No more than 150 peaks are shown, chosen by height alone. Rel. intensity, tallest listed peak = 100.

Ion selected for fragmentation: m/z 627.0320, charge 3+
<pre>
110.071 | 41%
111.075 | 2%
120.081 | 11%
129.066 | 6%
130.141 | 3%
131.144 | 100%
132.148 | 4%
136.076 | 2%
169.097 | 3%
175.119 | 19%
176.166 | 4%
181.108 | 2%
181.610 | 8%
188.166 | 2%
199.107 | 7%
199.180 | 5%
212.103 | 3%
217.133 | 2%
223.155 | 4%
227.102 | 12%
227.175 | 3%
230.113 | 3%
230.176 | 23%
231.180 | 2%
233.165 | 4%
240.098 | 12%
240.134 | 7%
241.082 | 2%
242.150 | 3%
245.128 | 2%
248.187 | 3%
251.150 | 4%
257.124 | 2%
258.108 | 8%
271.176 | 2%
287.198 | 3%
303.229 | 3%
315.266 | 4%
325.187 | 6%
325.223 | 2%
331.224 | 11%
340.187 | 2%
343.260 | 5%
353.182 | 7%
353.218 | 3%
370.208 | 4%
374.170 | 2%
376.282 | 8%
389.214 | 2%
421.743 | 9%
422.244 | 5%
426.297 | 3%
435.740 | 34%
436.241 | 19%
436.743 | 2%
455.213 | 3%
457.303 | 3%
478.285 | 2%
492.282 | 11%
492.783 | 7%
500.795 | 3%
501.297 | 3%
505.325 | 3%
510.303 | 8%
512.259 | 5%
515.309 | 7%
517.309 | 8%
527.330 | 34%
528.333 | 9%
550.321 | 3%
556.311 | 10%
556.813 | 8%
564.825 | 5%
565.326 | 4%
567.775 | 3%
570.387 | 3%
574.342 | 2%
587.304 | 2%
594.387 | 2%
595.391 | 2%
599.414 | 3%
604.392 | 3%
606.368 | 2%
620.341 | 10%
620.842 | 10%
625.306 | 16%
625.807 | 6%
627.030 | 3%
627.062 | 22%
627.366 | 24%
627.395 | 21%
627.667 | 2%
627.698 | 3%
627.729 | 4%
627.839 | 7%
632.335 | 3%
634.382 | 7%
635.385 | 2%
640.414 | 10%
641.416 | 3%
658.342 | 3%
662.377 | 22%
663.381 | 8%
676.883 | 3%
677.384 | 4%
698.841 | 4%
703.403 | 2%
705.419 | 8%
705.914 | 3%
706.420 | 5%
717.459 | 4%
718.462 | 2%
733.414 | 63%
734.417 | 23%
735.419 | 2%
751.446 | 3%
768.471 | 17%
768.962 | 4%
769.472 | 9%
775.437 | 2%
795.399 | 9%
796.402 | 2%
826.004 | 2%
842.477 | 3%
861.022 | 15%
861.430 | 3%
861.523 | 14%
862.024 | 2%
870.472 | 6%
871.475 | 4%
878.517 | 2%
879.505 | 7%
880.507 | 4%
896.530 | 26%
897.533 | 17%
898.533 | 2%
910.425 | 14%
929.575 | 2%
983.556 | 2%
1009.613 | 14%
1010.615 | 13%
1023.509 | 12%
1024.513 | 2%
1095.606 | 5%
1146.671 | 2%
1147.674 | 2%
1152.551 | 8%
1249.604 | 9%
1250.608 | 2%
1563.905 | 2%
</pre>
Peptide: (+229.16)-TPSFAHLQQIPAAIR (prob. 0.99)
Mods: a TMT 6/10/11-plex tag on the N-terminus
Bonds covered: 10 of 14
Protein: NADH-quinone oxidoreductase subunit C/D (nuoC, P33599)
Residues: 559-573
Taxon: Escherichia coli
Precursor neutral mass: 1878.074 Da
Residues the ladder does not order: P2-S3, P11-I14
Identified fragments: imm(H) = 110.07, imm(H) iso1 = 111.08, imm(F) = 120.08, tag reporter = 130.14, tag reporter = 131.14, tag reporter iso1 = 132.15, internal PA = 169.10, y1 = 175.12, internal HL-CO = 223.16, internal PAA = 240.13, internal LQ = 242.15, internal HL = 251.15, internal QQ = 257.12, y2-NH3 = 271.18, a1 = 303.23, b1 = 331.22, internal IPAA = 353.22, internal LQQ = 370.21, b6++ = 435.74, b6++ iso1 = 436.24, b6++ iso2 = 436.74, b7++ = 492.28, b7++ iso1 = 492.78, y5-NH3 = 510.30, b3 = 515.31, y5 = 527.33, y5 iso1 = 528.33, b8++ = 556.31, b8++ iso1 = 556.81, b9++ = 620.34, b9++ iso1 = 620.84, precursor+++ = 627.03, a4 = 634.38, a4 iso1 = 635.39, y6 = 640.41, y6 iso1 = 641.42, b4 = 662.38, b4 iso1 = 663.38, b10++ = 676.88, b10++ iso1 = 677.38, a5 = 705.42, a5 iso1 = 706.42, b5 = 733.41, b5 iso1 = 734.42, b5 iso2 = 735.42, y7-NH3 = 751.45, y7 = 768.47, y7 iso1 = 769.47, a6 = 842.48, b6 = 870.47, b6 iso1 = 871.48, y8-NH3 = 879.51, y8-NH3 iso1 = 880.51, y8 = 896.53, y8 iso1 = 897.53, y8 iso2 = 898.53, b7 = 983.56, y9 = 1009.61, y9 iso1 = 1010.62, y10 = 1146.67, y10 iso1 = 1147.67

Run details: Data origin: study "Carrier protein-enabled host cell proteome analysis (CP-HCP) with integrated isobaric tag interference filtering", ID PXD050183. Species sampled: Escherichia coli. Sample details: strain: DH5-alpha; material: cell lysate digest; medium: LB broth. The sample was digested using trypsin. Recorded with HCD fragmentation (instrument: Orbitrap Fusion).